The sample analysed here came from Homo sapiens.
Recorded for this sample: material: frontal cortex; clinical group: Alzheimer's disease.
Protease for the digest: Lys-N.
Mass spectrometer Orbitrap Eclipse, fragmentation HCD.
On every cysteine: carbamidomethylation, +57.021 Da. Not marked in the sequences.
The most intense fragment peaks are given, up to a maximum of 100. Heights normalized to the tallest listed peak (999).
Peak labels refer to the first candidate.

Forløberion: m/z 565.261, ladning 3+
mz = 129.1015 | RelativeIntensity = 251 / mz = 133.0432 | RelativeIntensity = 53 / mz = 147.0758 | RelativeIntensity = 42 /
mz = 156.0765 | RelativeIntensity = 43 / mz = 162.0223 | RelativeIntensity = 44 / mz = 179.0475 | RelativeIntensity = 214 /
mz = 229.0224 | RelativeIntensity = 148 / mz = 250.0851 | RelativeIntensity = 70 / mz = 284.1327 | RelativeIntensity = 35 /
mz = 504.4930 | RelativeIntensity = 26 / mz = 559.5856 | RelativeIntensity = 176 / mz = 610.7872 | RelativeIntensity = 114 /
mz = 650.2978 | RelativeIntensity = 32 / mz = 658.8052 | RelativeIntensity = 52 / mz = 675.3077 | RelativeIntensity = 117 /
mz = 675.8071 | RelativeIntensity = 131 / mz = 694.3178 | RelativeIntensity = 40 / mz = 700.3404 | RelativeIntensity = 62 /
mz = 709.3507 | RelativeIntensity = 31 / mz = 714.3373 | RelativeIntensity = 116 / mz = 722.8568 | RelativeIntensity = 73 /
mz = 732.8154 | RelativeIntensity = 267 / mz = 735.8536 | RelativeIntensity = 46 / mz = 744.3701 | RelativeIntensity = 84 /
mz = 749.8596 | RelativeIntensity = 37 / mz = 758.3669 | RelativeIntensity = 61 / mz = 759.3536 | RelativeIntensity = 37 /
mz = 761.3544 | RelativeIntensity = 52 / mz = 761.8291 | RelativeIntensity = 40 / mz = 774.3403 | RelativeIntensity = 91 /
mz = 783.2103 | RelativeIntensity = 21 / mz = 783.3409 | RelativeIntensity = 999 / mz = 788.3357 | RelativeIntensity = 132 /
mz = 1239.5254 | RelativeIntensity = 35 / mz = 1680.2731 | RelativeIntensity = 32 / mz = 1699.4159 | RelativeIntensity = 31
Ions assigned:
783.3409  y12 2+
732.8154  y11 2+
179.0475  y1
559.5856  prec-NH3 3+
675.8071  y10 2+ 13C
675.3077  y10 2+
714.3373  b11-NH3 2+
610.7872  y9 2+
774.3403  y12-H2O 2+
722.8568  b11 2+
250.0851  y2
758.3669  b6
133.0432  C(cam) immonium
749.8596  b12-NH3 2+
759.3536  y6-NH3
Putative peptide: KTDEQRCRLQEAC
Confidence: 0.99
Modified residues: only the fixed ones; Explained intensity: 67%; Backbone bonds with an ion: 7 of 12; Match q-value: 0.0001; Protein: cAMP-dependent protein kinase type II-alpha regulatory subunit (PRKAR2A, P13861); Species: Homo sapiens; Measured neutral mass: 1692.761 Da